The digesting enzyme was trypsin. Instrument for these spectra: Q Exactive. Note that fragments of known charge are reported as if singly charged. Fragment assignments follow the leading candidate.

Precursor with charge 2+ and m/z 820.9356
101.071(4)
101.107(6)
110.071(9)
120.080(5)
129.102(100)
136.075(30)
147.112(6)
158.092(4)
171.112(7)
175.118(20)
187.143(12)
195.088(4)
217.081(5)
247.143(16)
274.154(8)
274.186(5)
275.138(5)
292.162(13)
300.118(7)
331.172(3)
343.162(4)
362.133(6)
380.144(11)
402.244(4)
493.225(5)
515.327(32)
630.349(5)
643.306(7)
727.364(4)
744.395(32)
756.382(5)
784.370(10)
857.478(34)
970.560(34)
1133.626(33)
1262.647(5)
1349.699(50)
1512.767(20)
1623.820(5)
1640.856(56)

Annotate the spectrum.
101.071 (Imm-Q) | 101.107 (a1) | 136.075 (Imm-Y) | 158.092 (y1-NH3) | 175.118 (y1) | 217.081 (internal SE) | 274.154 (b2-H2O) | 274.186 (y2) | 275.138 (b2-NH3) | 292.162 (b2) | 343.162 (internal IND) | 362.133 (internal YSE-H2O) | 380.144 (internal YSE) | 402.244 (y3) | 493.225 (internal SEYL) | 515.327 (y4) | 630.349 (y5) | 727.364 (y6-NH3) | 744.395 (y6) | 857.478 (y7) | 970.560 (y8) | 1133.626 (y9) | 1349.699 (y11) | 1512.767 (y12) | 1640.856 (precursor)

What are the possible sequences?
KYSEYLINDLQVR 99%

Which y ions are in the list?
y1, y2, y3, y4, y5, y6, y7, y8, y9, y11 and y12.

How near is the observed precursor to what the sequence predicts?
Error in ppm: -0.2 (calculated m/z 820.9358).